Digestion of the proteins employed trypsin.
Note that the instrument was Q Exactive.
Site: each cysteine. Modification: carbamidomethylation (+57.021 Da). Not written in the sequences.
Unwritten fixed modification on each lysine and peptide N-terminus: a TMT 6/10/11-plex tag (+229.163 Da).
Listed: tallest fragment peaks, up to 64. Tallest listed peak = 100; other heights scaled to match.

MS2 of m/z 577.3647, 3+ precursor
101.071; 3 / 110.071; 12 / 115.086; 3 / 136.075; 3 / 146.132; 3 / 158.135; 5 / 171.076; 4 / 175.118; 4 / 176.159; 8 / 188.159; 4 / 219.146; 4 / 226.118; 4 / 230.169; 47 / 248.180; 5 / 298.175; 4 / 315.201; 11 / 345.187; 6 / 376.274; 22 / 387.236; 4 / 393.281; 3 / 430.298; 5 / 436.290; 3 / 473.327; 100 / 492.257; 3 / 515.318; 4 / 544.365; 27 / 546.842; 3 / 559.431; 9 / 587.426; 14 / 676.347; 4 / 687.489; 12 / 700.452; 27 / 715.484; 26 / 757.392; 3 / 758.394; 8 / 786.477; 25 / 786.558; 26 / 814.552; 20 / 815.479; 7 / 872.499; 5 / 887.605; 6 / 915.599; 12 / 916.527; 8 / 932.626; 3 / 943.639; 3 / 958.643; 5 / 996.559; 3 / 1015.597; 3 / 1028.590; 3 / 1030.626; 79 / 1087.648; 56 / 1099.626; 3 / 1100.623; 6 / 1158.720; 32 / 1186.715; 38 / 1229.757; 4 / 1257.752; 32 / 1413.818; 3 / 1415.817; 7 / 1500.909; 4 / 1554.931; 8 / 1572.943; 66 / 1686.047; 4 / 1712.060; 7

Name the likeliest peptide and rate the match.
KQVTN[+0.9840]GVAPK
ID confidence: 0.99
Also possible: -

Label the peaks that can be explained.
y2 at 473.327, b5 at 1030.626, b6 at 1087.648, whole tag at 230.169, b7 at 1186.715, b8 at 1257.752, a7 at 1158.720, y3 at 544.365, y5 at 700.452, b2 at 715.484, a3 at 786.558, y1 at 376.274, b3 at 814.552, b1 at 587.426, a2 at 687.489, b4 at 915.599, a1 at 559.431, y7 at 916.527, y6 at 815.479, a4 at 887.605, a8 at 1229.757, imm(Q) at 101.071, y8 at 1015.597

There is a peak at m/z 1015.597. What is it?
m/z 1015.597, ion y8, the last 8 residues (VTNGVAPK), charge 1+.

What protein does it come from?
Nucleophosmin (NEMVEDRAFT_v1g241784, A7RZK8), residues 249 to 258.

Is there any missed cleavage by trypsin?
Number missed: 1, directly after K1.